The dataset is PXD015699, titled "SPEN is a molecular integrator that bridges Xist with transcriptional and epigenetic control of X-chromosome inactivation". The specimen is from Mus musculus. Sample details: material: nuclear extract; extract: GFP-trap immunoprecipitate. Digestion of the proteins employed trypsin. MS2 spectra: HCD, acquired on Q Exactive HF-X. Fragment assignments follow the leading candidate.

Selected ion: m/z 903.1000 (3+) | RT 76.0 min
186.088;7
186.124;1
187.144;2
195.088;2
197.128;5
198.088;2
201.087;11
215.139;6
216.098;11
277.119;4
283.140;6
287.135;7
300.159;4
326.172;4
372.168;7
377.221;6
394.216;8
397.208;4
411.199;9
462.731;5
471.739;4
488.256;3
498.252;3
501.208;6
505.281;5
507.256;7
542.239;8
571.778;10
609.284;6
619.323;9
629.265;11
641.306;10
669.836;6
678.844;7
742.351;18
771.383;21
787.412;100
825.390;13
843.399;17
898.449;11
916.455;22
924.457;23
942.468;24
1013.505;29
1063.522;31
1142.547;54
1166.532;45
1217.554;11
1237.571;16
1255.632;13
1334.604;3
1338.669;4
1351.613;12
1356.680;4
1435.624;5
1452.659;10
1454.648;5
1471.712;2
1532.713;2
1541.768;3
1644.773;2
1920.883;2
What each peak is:
186.088 → int. NA
187.144 → int. LT-CO
197.128 → int. LT-H2O
198.088 → int. TN-H2O
201.087 → int. AE
215.139 → int. LT
216.098 → int. TN
277.119 → int. FE
283.140 → int. PAN
287.135 → int. TNA
372.168 → b3
377.221 → y3
411.199 → int. PANQ
462.731 → b8-H2O^2
471.739 → b8^2
488.256 → y4-NH3
498.252 → b9-H2O^2
501.208 → b4
505.281 → y4
507.256 → b9^2
542.239 → int. PANQM
571.778 → b10^2
619.323 → y5
629.265 → b5
641.306 → int. PANQMV
669.836 → b12-H2O^2
678.844 → b12^2
742.351 → b6
771.383 → b14^2
787.412 → y7
825.390 → b7-H2O
843.399 → b7
898.449 → y8-H2O
916.455 → y8
924.457 → b8-H2O
942.468 → b8
1013.505 → b9
1063.522 → y9
1142.547 → b10
1166.532 → y10
1237.571 → y11
1255.632 → b11
1338.669 → b12-H2O
1351.613 → y12
1356.680 → b12
1435.624 → y13-NH3
1452.659 → y13
1541.768 → b14
1644.773 → b15
1920.883 → b17
Best hit: AYHEQLTVAEITNACFEPANQMVK
Assignment confidence: very strong
Not ruled out: n/a
Modifications: none; Elemental formula: C118H183N31O38S2; Theoretical neutral mass: 2706.2782 Da; Intensity explained: 93%; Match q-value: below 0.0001; Organism: Mus musculus; Order not shown by the fragments: A1-H3, P18-A19, M22-K24